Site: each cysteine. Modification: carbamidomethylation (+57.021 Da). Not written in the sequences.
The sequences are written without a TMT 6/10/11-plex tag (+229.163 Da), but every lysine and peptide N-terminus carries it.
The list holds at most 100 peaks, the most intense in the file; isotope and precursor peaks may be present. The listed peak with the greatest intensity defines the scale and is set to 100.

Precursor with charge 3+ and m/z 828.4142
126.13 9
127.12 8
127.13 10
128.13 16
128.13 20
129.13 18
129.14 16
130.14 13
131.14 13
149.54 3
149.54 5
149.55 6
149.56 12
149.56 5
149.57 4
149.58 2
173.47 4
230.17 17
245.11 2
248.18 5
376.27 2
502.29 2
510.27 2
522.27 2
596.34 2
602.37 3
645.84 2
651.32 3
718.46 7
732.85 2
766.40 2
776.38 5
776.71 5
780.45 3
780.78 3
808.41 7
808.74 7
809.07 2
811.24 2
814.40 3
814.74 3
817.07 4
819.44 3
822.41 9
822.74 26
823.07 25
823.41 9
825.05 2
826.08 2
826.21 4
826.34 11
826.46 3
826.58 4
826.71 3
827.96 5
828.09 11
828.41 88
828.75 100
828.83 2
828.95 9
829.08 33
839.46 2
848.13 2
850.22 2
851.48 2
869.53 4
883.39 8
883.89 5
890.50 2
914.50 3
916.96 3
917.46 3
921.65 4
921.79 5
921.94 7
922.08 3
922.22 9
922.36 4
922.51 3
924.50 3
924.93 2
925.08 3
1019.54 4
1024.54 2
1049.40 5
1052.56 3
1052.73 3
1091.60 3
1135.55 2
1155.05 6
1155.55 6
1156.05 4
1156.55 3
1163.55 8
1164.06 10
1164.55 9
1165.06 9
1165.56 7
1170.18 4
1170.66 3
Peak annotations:
126.13,tag reporter
127.12,tag reporter
127.13,tag reporter
128.13,tag reporter
128.13,tag reporter
129.13,tag reporter
129.14,tag reporter
130.14,tag reporter
131.14,tag reporter
230.17,whole tag
510.27,y6++
522.27,b2
645.84,y8++
651.32,b3
718.46,y3
732.85,b9++
822.41,prec-H2O+++
822.74,prec-NH3+++
823.07,prec-NH3+++ isotope
823.41,prec-NH3+++ 2nd isotope
828.41,prec+++
828.75,prec+++ isotope
829.08,prec+++ 2nd isotope
883.39,b12++
883.89,b12++ isotope
890.50,y5
916.96,y12++
917.46,y12++ isotope
1019.54,y6
Top candidate: YEEHLYERDEGDKWR
Est. probability: 99%
Other contenders: n/a
Mods: only the fixed ones | Precursor mass error: -3.0 ppm | Share of listed intensity explained: 61% | Backbone bonds with an ion: 6 of 14 | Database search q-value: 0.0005 | Protein: Glutathione S-transferase class-mu 26 kDa isozyme (P08515) | Residues whose order the peaks leave open: Y1-E2, H4-E7, R8-D9, G11-D12, K13-R15

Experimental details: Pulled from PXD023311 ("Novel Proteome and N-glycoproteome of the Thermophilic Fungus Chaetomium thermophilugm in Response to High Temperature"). Taxonomy: Thermochaetoides thermophila. Conditions of this sample: strain: CGMCC 3.17990; material: mycelium; medium: CCM medium; time: 3 days growth; temperature: 30, 50 and 55 °C mixed in one TMT set; fraction: 5. Proteins were cut into peptides with trypsin. Which instrument and fragmentation? Q Exactive Plus and HCD.